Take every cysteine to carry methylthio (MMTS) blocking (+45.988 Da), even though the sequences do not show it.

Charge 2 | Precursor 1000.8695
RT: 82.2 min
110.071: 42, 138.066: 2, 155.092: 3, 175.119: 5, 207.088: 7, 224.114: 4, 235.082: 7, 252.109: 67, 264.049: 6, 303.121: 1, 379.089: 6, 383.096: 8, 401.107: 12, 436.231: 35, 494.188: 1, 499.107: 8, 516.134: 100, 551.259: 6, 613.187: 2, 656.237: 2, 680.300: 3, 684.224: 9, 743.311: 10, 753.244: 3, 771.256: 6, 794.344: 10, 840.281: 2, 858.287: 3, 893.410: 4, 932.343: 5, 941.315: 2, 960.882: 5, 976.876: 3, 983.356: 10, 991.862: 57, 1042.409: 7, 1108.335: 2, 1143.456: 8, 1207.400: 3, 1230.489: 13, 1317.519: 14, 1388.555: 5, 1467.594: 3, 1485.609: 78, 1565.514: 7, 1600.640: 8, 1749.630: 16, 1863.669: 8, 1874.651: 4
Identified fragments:
y1 175.119
y4 436.231
y5 551.259
y6 680.300
y7 794.344
y8 893.410
y9 1042.409
y10 1143.456
y11 1230.489
y12 1317.519
y13 1388.555
y14 1485.609
y14^2 743.311
y15 1600.640
y16 1749.630
y17 1863.669
y17^2 932.343
b2 252.109
b3 401.107
b4 516.134
b5 613.187
b6 684.224
b7 771.256
b8 858.287
b10 1108.335
b11 1207.400
b14 1565.514
b16^2 840.281
y14-H2O 1467.594
b2-NH3 235.082
b3-H2O 383.096
b4-NH3 499.107
b7-H2O 753.244
a2 224.114
p-H2O^2 991.862
int NC 264.049
imm. H 110.071
Leading candidate: HNCDPASSTCVNEDGGFR [99%]
Modified residues: only the fixed ones; Monoisotopic mass: 1999.7281 Da; Precursor error: -1.8 ppm; Share of listed intensity explained: 93%; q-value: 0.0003; Taxon: Heligmosomoides polygyrus

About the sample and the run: organism=Heligmosomoides polygyrus bakeri. Experimental condition: material: excretory-secretory products; time: L4 stage (6 days post infection). For digestion, trypsin was used. The spectra were recorded on LTQ Orbitrap Elite.